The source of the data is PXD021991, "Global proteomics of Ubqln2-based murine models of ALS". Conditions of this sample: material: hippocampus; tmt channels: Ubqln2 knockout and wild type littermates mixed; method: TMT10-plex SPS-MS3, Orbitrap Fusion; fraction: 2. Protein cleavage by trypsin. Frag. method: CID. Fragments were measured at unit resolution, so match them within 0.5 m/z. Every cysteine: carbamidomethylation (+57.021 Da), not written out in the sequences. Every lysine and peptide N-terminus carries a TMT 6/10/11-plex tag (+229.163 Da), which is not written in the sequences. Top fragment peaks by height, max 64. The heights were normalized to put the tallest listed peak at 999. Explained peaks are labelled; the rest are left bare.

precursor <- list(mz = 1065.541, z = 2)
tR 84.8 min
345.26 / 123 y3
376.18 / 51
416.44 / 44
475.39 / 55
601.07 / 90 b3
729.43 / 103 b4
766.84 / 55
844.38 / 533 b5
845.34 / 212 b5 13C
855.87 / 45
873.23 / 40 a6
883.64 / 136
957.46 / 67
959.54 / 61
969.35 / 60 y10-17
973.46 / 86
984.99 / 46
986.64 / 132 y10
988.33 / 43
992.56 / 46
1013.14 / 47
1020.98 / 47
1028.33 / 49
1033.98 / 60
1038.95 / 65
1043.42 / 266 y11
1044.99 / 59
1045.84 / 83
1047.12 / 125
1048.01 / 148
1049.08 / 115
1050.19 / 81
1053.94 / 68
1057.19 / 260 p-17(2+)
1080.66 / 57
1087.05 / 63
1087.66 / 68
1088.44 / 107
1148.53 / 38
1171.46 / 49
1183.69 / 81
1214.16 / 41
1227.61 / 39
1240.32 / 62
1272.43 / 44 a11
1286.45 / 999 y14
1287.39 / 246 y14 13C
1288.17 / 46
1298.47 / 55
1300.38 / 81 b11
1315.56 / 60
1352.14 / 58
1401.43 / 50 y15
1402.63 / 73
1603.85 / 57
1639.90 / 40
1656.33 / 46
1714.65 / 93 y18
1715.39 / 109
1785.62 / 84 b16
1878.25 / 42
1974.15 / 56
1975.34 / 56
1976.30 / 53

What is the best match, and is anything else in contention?
WGQQDGGEGGVGTVVELGR
Posterior probability: 99%

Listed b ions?
b3, b4, b5, b11 and b16.

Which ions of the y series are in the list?
y3, y10, y11, y14, y15 and y18.

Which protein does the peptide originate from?
E3 ubiquitin-protein ligase MIB2 (MIB2, Q96AX9, Homo sapiens), residues 23 to 41 (not unique: other genes encoding it, 1).